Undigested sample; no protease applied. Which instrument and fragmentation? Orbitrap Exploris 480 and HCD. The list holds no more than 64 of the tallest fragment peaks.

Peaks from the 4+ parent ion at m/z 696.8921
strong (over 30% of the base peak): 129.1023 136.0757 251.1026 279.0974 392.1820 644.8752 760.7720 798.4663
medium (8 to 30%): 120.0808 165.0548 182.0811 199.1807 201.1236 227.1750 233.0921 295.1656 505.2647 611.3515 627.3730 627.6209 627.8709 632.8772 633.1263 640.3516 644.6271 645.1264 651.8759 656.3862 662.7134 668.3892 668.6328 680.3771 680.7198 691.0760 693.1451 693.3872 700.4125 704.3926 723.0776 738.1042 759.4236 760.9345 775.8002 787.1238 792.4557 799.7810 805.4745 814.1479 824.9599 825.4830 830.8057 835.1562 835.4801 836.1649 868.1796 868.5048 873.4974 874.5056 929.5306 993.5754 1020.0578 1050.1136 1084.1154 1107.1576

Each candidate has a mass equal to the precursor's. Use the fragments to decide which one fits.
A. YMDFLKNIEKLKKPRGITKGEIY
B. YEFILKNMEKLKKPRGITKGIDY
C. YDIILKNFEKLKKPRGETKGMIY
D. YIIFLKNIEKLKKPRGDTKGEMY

C, namely YDIILKNFEKLKKPRGETKGMIY.

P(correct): 99%
Peak identities:
mz,ion
182.0811,y1
295.1656,y2
640.3516,y11++
704.3926,y12++
760.9345,y13++
1020.0578,y17++
680.3771,y17+++
1084.1154,y18++
723.0776,y18+++
760.7720,y19+++
798.4663,y20+++
836.1649,y21+++
627.3730,y21++++
874.5056,y22+++
279.0974,b2
392.1820,b3
505.2647,b4
787.1238,b20+++
830.8057,b21+++
868.5048,b22+++
251.1026,a2
199.1807,internal-II-CO
227.1750,internal-II
120.0808,immonium F
136.0757,immonium Y
627.6209,y21++++ M+1
627.8709,y21++++ M+2